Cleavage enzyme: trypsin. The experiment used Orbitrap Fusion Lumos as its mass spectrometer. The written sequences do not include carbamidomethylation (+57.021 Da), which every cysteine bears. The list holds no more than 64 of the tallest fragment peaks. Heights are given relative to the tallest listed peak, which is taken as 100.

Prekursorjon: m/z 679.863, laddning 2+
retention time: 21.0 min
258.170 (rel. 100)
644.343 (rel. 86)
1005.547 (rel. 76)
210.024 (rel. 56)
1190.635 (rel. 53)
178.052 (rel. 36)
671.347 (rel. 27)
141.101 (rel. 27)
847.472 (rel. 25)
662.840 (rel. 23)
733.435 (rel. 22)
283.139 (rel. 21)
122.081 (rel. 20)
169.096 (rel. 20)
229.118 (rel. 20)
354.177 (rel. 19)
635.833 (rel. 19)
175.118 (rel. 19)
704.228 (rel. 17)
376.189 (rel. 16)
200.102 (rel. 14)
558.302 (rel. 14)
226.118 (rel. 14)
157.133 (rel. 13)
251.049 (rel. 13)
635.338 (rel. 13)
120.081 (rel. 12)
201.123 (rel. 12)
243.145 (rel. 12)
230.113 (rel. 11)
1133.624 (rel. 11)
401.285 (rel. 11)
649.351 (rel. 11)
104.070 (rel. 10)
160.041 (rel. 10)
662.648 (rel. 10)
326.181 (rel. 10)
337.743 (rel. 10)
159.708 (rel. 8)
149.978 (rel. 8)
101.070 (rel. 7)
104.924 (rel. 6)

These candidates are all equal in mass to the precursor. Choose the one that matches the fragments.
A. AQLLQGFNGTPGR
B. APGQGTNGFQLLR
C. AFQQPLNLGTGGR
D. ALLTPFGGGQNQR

It's B: APGQGTNGFQLLR.

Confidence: very high
Identified fragments:
* 101.070 = imm Q
* 120.081 = imm F
* 141.101 = a2
* 169.096 = b2
* 175.118 = y1
* 226.118 = b3
* 283.139 = int PGQ
* 326.181 = a4
* 354.177 = b4
* 401.285 = y3
* 558.302 = y10-H2O++
* 635.338 = y12-H2O++
* 635.833 = y12-NH3++
* 644.343 = y12++
* 671.347 = p-NH3++
* 733.435 = y6
* 847.472 = y7
* 1005.547 = y9
* 1190.635 = y11